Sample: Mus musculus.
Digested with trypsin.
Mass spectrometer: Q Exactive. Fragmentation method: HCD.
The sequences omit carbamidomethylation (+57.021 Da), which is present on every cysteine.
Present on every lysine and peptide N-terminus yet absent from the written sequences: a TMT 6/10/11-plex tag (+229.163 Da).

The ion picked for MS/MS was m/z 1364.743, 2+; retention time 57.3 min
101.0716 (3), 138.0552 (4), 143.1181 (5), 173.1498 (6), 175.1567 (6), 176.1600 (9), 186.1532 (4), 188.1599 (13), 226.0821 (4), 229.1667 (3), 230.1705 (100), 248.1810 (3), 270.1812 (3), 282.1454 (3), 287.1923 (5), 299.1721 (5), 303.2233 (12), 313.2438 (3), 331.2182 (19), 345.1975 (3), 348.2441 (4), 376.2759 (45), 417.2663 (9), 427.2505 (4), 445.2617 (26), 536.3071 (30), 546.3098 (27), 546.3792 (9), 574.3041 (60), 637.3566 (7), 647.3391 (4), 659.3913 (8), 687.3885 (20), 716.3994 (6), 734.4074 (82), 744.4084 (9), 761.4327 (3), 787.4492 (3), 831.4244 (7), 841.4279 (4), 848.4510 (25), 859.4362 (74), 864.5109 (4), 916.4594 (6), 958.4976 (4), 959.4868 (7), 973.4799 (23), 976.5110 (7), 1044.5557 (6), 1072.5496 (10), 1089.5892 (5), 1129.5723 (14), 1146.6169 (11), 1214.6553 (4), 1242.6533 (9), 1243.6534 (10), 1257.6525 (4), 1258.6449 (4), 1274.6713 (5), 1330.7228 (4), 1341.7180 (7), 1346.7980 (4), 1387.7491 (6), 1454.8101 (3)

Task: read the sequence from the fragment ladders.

The neutral mass is 2727.471 Da for the 2+ precursor at m/z 1364.743.

Here is the y series, read from the C-terminus and starting from water plus a proton (19.018):
y1 376.2759: +357.2581 = K(+229.16)
y2 536.3071: +160.0312 = C(+57.02)
y3 637.3566: +101.0495 = T
y4 734.4074: +97.0508 = P
y5 848.4510: +114.0436 = N
y6 976.5110: +128.0600 = Q
y7 1089.5892: +113.0782 = L/I
y8 1146.6169: +57.0277 = G
y9 1274.6713: +128.0544 = Q
y10 1387.7491: +113.0778 = L/I
Whole peptide (MH+) minus the last y ion: 1340.73 = a gap that this step does not resolve

Starting from a proton (1.007), the b series reads from the N-terminus:
b1 331.2182: +330.2109 = T with the terminal +229.16
b2 445.2617: +114.0435 = N
b3 574.3041: +129.0424 = E
b4 687.3885: +113.0844 = L/I
b5 744.4084: +57.0199 = G
b6 859.4362: +115.0278 = D
b7 916.4594: +57.0232 = G
b8 973.4799: +57.0205 = G
b9 1072.5496: +99.0697 = V
b10 1129.5723: +57.0227 = G
b11 1242.6533: +113.0810 = L/I
b12 1341.7180: +99.0647 = V
b13 1454.8101: +113.0921 = L/I

TNELGDGGVGLVLQGLQNPTCK is the matched peptide, and its calculated mass is 2727.463 Da. The ladders do not distinguish L from I.

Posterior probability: 99%
Marked peaks: 376.2759 [y_1]; 536.3071 [y_2]; 637.3566 [y_3]; 734.4074 [y_4]; 848.4510 [y_5]; 976.5110 [y_6]; 1089.5892 [y_7]; 1146.6169 [y_8]; 1274.6713 [y_9]; 1387.7491 [y_10]; 331.2182 [b_1]; 445.2617 [b_2]; 574.3041 [b_3]; 687.3885 [b_4]; 744.4084 [b_5]; 859.4362 [b_6]; 916.4594 [b_7]; 973.4799 [b_8]; 1072.5496 [b_9]; 1129.5723 [b_10]; 1242.6533 [b_11]; 1341.7180 [b_12]; 1454.8101 [b_13]; 716.3994 [y_4-H2O]; 831.4244 [y_5-NH3]; 958.4976 [y_6-H2O]; 959.4868 [y_6-NH3]; 1257.6525 [y_9-NH3]; 427.2505 [b_2-H2O]; 841.4279 [b_6-H2O]; 303.2233 [a_1]; 417.2663 [a_2]; 546.3098 [a_3]; 659.3913 [a_4]; 1044.5557 [a_9]; 1214.6553 [a_11]; 270.1812 [VGL internal]; 299.1721 [LQG internal]; 101.0716 [immonium Q]; 230.1705 [tag ion]; 1243.6534 [b_11 isotope]; 1258.6449 [y_9-NH3 isotope]